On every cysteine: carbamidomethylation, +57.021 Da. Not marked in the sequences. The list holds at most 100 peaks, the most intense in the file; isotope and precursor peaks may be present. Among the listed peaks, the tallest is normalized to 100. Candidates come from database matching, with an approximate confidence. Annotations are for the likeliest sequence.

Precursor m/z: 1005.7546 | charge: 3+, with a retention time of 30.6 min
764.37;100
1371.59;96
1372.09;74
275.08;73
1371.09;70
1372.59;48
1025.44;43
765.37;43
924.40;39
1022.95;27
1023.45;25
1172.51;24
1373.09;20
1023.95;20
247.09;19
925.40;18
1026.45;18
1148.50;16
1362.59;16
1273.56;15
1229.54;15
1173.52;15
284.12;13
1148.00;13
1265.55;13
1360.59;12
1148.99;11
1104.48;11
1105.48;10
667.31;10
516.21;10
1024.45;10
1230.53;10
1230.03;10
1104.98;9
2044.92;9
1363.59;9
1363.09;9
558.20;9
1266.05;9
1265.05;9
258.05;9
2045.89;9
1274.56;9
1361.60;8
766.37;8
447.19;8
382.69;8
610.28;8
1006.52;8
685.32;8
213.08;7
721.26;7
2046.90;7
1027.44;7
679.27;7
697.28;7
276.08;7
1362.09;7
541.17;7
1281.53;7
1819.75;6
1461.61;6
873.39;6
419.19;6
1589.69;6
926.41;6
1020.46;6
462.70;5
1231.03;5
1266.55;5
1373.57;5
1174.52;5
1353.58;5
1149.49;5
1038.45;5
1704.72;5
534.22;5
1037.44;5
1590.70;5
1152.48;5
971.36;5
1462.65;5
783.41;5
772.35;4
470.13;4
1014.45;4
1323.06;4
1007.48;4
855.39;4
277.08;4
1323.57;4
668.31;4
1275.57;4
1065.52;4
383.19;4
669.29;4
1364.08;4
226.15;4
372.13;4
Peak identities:
| m/z | ion |
|---|---|
| 667.31 | y6 |
| 764.37 | y7 +P |
| 382.69 | y7^2 |
| 924.40 | y8 +C |
| 462.70 | y8^2 |
| 1025.44 | y9 +T |
| 1172.51 | y10 +F |
| 1273.56 | y11 +T |
| 1360.59 | y12 +S |
| 1589.69 | y14 +QT |
| 1704.72 | y15 +D |
| 1819.75 | y16 +D |
| 1022.95 | y18^2 +PK |
| 1104.48 | y19^2 +Y |
| 1148.00 | y20^2 +S |
| 1229.54 | y21^2 +Y |
| 1265.05 | y22^2 +A |
| 1371.09 | y24^2 +PD |
| 275.08 | b2 +NC |
| 372.13 | b3 +P |
| 558.20 | b5 +DA |
| 721.26 | b6 +Y |
| 971.36 | b8 +SY |
| 1014.45 | y18-17^2 |
| 1362.59 | y24-17^2 |
| 258.05 | b2-17 |
| 470.13 | b4-17 |
| 541.17 | b5-17 |
| 1037.44 | b18-18^2 |
| 247.09 | a2 |
| 226.15 | internal PK |
| 284.12 | internal PDA |
| 447.19 | internal PDAY |
| 534.22 | internal PDAYS |
| 685.32 | internal PKDDQT |
| 697.28 | internal PDAYSY |
| 276.08 | b2 13C |
| 383.19 | y7^2 13C |
| 668.31 | y6 13C |
| 765.37 | y7 13C |
| 766.37 | y7 13C2 |
| 925.40 | y8 13C |
| 926.41 | y8 13C2 |
| 1023.45 | y18^2 13C |
| 1023.95 | y18^2 13C2 |
| 1024.45 | y18^2 13C3 |
| 1026.45 | y9 13C |
| 1027.44 | y9 13C2 |
| 1104.98 | y19^2 13C |
| 1105.48 | y19^2 13C2 |
| 1148.50 | y20^2 13C |
| 1173.52 | y10 13C |
| 1174.52 | y10 13C2 |
| 1265.55 | y22^2 13C |
| 1266.05 | y22^2 13C2 |
| 1266.55 | y22^2 13C3 |
| 1274.56 | y11 13C |
| 1275.57 | y11 13C2 |
| 1361.60 | y12 13C |
| 1363.09 | y24-17^2 13C |
| 1363.59 | y24-17^2 13C2 |
| 1364.08 | y24-17^2 13C3 |
| 1371.59 | y24^2 13C |
| 1372.09 | y24^2 13C2 |
| 1372.59 | y24^2 13C3 |
| 1590.70 | y14 13C |
Peptide matches:
* NCPDAYSYPKDDQTSTFTCPGGTNYR (very high)
Chemical formula: C127H183N35O47S2
Calculated mass: 3014.2447 Da
Precursor error: -0.9 ppm
Intensity explained: 83%
Cleavages seen: 17 of 25
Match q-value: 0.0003
Residues the ladder does not order: N1-C2, P9-K10, Q13-T14, G21-R26

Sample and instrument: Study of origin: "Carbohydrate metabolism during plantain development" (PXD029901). The sample analysed here came from Musa AAB Group. Sample conditions: material: fruit pulp; extract: phenol extraction, ammonium acetate precipitation, tryptic digest. Peptides were generated by digestion with trypsin. Spectra were acquired on Q Exactive.